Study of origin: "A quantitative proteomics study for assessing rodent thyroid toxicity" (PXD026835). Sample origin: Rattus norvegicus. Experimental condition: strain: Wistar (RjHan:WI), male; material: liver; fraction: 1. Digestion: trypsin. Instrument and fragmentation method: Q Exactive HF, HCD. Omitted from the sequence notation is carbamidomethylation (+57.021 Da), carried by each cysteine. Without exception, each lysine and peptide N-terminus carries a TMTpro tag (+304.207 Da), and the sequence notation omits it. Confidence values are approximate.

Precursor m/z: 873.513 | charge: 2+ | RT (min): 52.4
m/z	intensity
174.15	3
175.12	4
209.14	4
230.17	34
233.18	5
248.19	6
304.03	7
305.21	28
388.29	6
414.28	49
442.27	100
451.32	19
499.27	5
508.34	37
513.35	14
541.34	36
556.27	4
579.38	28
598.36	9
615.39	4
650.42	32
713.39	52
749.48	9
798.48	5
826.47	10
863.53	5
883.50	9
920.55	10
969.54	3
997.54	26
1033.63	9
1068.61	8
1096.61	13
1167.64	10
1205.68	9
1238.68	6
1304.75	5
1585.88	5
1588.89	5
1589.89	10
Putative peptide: HVGDLGNVAAGK, probability 99%
PTMs: only the fixed ones
Explained intensity: 85%
Bonds covered: 11 of 11
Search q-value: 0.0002
Residues the ladder does not order: none
Explained peaks: intact tag at 305.21, a1+ at 414.28, b1+ at 442.27, y1+ at 451.32, b7++ at 499.27, y2+ at 508.34, a2+ at 513.35, b2+ at 541.34, y3+ at 579.38, b3+ at 598.36, y4+ at 650.42, b4+ at 713.39, y5+ at 749.48, a5+ at 798.48, b5+ at 826.47, y6+ at 863.53, b6+ at 883.50, y7+ at 920.55, a7+ at 969.54, b7+ at 997.54, y8+ at 1033.63, a8+ at 1068.61, b8+ at 1096.61, b9+ at 1167.64, y10+ at 1205.68, b10+ at 1238.68, y11+ at 1304.75